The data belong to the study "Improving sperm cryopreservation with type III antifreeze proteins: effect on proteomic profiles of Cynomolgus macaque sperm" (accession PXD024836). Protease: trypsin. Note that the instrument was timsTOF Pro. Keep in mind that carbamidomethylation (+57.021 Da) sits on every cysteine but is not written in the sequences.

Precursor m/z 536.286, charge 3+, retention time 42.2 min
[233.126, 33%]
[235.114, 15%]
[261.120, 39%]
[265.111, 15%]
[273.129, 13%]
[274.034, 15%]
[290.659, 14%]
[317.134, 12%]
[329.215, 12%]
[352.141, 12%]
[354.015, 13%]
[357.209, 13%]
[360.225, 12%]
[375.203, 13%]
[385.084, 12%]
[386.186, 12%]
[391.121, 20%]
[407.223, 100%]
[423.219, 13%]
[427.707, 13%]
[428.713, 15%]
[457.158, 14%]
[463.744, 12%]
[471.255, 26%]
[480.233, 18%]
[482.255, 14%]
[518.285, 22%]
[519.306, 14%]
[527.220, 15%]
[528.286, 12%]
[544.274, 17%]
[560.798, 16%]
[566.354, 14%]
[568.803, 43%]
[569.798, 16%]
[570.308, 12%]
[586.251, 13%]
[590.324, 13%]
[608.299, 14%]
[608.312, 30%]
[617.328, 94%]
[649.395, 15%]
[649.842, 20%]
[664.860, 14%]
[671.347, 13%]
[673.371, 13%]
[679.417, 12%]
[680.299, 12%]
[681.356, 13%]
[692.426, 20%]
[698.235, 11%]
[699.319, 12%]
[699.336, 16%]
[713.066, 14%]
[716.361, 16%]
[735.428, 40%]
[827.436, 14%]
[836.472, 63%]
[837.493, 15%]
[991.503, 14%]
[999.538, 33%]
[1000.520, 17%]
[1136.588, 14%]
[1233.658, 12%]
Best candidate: PYIPHYTSLKPYK
Confidence in the match: 99%
Calculated mass: 1605.8555 Da
Share of listed intensity explained: 52%
Cleavages seen: 8 of 12
Specificity: one end was not made by the enzyme
Explained peaks: 233.126 a(2); 235.114 PH internal; 261.120 b(2); 329.215 SLK internal; 386.186 b(6)++; 407.223 y(3); 427.707 b(7)-H2O++; 471.255 b(4); 480.233 b(8)++; 518.285 y(4)-NH3; 568.803 y(9)++; 586.251 PHYTS internal; 608.312 b(5); 617.328 y(10)++; 664.860 y(11)-H2O++; 699.336 PHYTSL internal; 735.428 y(6); 836.472 y(7); 999.538 y(8); 1136.588 y(9); 1233.658 y(10)